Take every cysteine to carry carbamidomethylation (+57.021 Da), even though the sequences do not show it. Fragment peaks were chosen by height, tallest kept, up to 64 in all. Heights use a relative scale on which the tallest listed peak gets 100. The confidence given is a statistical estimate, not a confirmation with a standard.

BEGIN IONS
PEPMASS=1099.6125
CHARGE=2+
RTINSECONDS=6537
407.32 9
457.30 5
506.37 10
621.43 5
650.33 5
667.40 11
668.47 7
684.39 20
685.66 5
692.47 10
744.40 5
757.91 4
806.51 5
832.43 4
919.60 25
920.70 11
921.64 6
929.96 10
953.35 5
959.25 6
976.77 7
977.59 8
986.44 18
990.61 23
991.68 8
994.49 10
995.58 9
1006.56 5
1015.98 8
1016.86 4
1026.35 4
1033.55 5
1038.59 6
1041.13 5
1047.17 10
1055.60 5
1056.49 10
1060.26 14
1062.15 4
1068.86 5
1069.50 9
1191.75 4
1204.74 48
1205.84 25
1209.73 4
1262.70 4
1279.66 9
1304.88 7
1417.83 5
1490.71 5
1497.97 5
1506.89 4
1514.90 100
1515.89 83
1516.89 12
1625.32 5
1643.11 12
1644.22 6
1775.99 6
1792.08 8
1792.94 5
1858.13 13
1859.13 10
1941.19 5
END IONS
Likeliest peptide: NIITNQPNVITANIADVFIK
How sure: 99%
Mods: none
Matched intensity: 72%
Cleavages seen: 12 of 19
Species: Mesomycoplasma hyopneumoniae
Measured neutral mass: 2197.210 Da
What each peak is: 1514.90: y14, 1515.89: y14 iso1, 1204.74: y11, 919.60: y8, 1205.84: y11 iso1, 990.61: y9, 684.39: b6, 986.44: y18++, 1858.13: y17, 1643.11: y15, 920.70: y8 iso1, 667.40: b6-NH3, 994.49: b9, 1859.13: y17 iso1, 506.37: y4, 929.96: y17++, 692.47: y6, 1279.66: b12, 407.32: y3, 977.59: b9-NH3, 1792.08: b17, 991.68: y9 iso1, 1644.22: y15 iso1, 621.43: y5, 1417.83: y13, 1497.97: y14-NH3, 1792.94: b17 iso1, 1191.75: b11-NH3, 1506.89: b14, 757.91: y14++, 1262.70: b12-NH3

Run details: The study's record names Mesomycoplasma hyopneumoniae 232 and Mycoplasma feriruminatoris. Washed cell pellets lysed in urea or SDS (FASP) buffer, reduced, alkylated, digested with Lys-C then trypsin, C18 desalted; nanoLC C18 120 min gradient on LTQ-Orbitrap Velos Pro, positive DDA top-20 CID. Experimental condition: strain: 232; material: cells; medium: Hayflick medium without glucose with 0.5% sodium pyruvate; time: 48 h growth. The protease used was trypsin. The instrument was LTQ Orbitrap Velos, and the fragmentation method was CID. Low-resolution MS/MS; allow 0.5 m/z on fragment masses.